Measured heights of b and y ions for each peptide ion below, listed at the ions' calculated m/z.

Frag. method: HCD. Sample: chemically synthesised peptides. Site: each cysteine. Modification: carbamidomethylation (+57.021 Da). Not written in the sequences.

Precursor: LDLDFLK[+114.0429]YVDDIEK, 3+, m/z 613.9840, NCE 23
147.113 3 y1
229.118 40 b2
276.155 3 y2
342.202 4 b3
359.685 4 y6^2
389.239 3 y3
441.216 10 y7^2
457.229 7 b4
480.263 11 b7^2
504.266 5 y4
561.795 4 b8^2
562.285 38 y8^2
604.298 15 b5
611.329 4 b9^2
618.827 11 y9^2
619.293 39 y5
668.843 2 b10^2
692.361 16 y10^2
717.382 18 b6
718.362 35 y6
749.875 28 y11^2
806.417 100 y12^2
847.420 3 b13^2
863.930 58 y13^2
881.425 47 y7
959.520 10 b7
1122.583 5 b8
1123.563 7 y8

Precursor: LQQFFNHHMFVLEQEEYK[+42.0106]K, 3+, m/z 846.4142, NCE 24
147.113 13 y1
242.150 40 b2
317.218 9 y2
370.208 13 b3
480.282 12 y3
526.757 15 b8^2
592.277 22 b9^2
609.324 8 y4
665.811 42 b10^2
715.345 60 b11^2
738.367 12 y5
771.887 32 b12^2
811.898 3 y12^2
836.409 29 b13^2
866.425 17 y6
880.427 8 y13^2
900.438 15 b14^2
937.449 13 y14^2
964.959 11 b15^2
995.468 33 y7
1010.983 25 y15^2
1029.481 20 b16^2
1052.506 3 b8
1084.517 48 y16^2
1108.552 35 y8
1111.012 4 b17^2
1148.546 100 y17^2
1196.065 16 b18^2
1207.620 17 y9
1212.576 8 y18^2
1354.689 21 y10
1429.683 4 b11
1485.729 4 y11

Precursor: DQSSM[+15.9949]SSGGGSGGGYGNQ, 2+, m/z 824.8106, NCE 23
147.076 100 y1
244.093 61 b2
261.119 55 y2
318.141 88 y3
331.125 21 b3
418.157 11 b4
481.204 33 y4
538.226 28 y5
565.192 37 b5
595.247 25 y6
652.269 59 y7
739.301 38 y8
796.322 33 y9
853.344 44 y10
910.365 75 y11
1054.374 13 b12
1084.429 37 y13
1111.396 17 b13
1168.417 27 b14
1231.464 11 y14
1318.496 6 y15
1331.480 27 b15
1388.502 10 b16
1405.528 3 y16
1502.545 8 b17

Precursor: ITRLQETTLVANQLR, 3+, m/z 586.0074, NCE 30
175.119 8 y1
215.139 5 b2
265.656 1 y4^2
288.203 6 y2
301.174 2 y5^2
306.695 1 b5^2
350.709 5 y6^2
371.216 2 b6^2
416.262 5 y3
421.740 4 b7^2
472.264 9 b8^2
484.324 2 b4
528.806 4 b9^2
530.305 36 y4
578.340 1 b10^2
601.342 100 y5
612.383 7 b5
700.410 69 y6
741.425 11 b6
771.442 1 y13^2
813.494 20 y7
821.965 3 y14^2
842.473 7 b7
914.542 8 y8
943.521 22 b8
1015.589 2 y9
1056.605 18 b9
1155.673 2 b10

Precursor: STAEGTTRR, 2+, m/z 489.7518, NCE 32
175.119 100 y1
189.087 47 b2
295.672 88 y5^2
360.193 9 y6^2
395.712 49 y7^2
446.236 37 y8^2
590.337 32 y5
719.379 23 y6
790.417 22 y7
804.385 25 b8

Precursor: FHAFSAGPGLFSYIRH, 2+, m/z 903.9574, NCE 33
156.077 40 y1
285.135 100 b2
312.178 4 y2
356.172 62 b3
425.262 3 y3
503.240 6 b4
588.325 3 y4
590.272 4 b5
661.309 3 b6
675.357 6 y5
718.331 5 b7
822.426 6 y6
830.423 4 y15^2
935.510 3 y7
992.531 5 y8
1089.584 22 y9
1146.605 31 y10
1217.643 15 y11
1304.675 26 y12
1451.743 21 y13
1522.780 26 y14

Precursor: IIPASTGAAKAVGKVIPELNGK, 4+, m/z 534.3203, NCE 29
147.113 4 y1
204.134 5 y2
227.175 27 b2
318.177 2 y3
329.182 11 y6^2
385.724 2 y7^2
408.915 7 y12^3
431.261 2 y4
435.258 1 y8^2
491.290 1 b11^2
499.306 1 y9^2
527.816 1 y10^2
551.661 1 y17^3
569.335 1 b13^2
577.351 2 y11^2
580.672 6 y18^3
604.351 6 y19^3
612.869 4 y12^2
636.702 100 y20^3
657.357 24 y6
674.397 1 y21^3
712.435 1 y14^2
770.441 4 y7
776.464 4 y16^2
826.988 2 y17^2
869.509 4 y8
870.504 15 y18^2
906.023 4 y19^2
1054.625 1 y10

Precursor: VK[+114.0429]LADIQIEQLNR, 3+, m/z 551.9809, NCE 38
175.119 21 y1
289.162 18 y2
321.184 3 b5^2
342.214 14 b2
377.727 4 b6^2
402.246 27 y3
455.298 8 b3
526.335 8 b4
530.305 54 y4
641.362 83 b5
659.347 100 y5
754.446 29 b6
772.431 83 y6
882.504 20 b7
900.490 10 y7

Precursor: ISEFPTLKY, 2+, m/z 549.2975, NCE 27
182.081 8 y1
201.123 30 b2
310.176 17 y2
311.184 9 y5^2
330.166 15 b3
384.718 3 y6^2
423.260 4 y3
449.239 8 y7^2
477.234 6 b4
492.755 1 y8^2
524.308 4 y4
621.361 68 y5
675.335 7 b6
768.429 37 y6
788.419 4 b7
897.472 47 y7
916.514 2 b8
984.504 100 y8

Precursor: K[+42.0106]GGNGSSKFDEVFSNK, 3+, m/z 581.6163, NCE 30
147.113 16 y1
200.103 3 b4^2
228.134 17 b2
261.156 10 y2
285.156 10 b3
348.188 18 y3
379.693 1 b8^2
399.199 7 b4
453.227 5 b9^2
456.220 2 b5
493.235 5 y8^2
495.256 24 y4
510.741 10 b10^2
543.252 2 b6
557.282 5 y9^2
575.262 13 b11^2
594.325 11 y5
600.798 5 y10^2
624.796 6 b12^2
630.284 3 b7
644.314 3 y11^2
672.825 16 y12^2
723.367 17 y6
729.847 6 y13^2
758.357 44 y14^2
786.868 100 y15^2
838.394 29 y7
985.463 33 y8
1113.557 2 y9
1149.517 5 b11
1200.589 3 y10

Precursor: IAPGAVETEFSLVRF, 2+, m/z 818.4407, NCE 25
185.128 2 b2
322.187 2 y2
410.240 2 b5
509.308 2 b6
621.372 1 y5
726.380 100 y13^2
761.899 5 y14^2
768.440 2 y6
897.483 1 y7
998.531 2 y8
1127.573 4 y9
1226.642 2 y10
1451.753 2 y13

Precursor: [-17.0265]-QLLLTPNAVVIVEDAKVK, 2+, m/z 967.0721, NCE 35
147.113 9 y1
225.123 3 b2
246.181 9 y2
338.207 80 b3
374.276 8 y3
445.313 21 y4
451.292 26 b4
552.339 62 b5
560.340 14 y5
689.383 23 y6
691.406 20 y13^2
741.930 6 y14^2
788.451 35 y7
834.472 7 b8
901.535 37 y8
1000.604 46 y9
1099.672 22 y10
1170.709 13 y11
1284.752 11 y12
1381.805 100 y13
1482.853 14 y14
1595.937 2 y15

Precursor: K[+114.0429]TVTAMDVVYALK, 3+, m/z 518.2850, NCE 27
147.113 8 y1
260.197 10 y2
297.186 3 y5^2
308.177 1 b5^2
331.234 13 y3
344.193 4 b2
346.721 4 y6^2
373.697 2 b6^2
404.234 1 y7^2
431.210 11 b7^2
443.261 10 b3
469.754 5 y8^2
480.745 4 b8^2
494.297 60 y4
544.309 12 b4
593.366 91 y5
615.346 100 b5
647.329 1 b11^2
692.434 35 y6
746.387 16 b6
807.461 74 y7
861.413 64 b7
938.502 12 y8
960.482 17 b8
1009.539 3 y9
1059.550 2 b9
1110.586 1 y10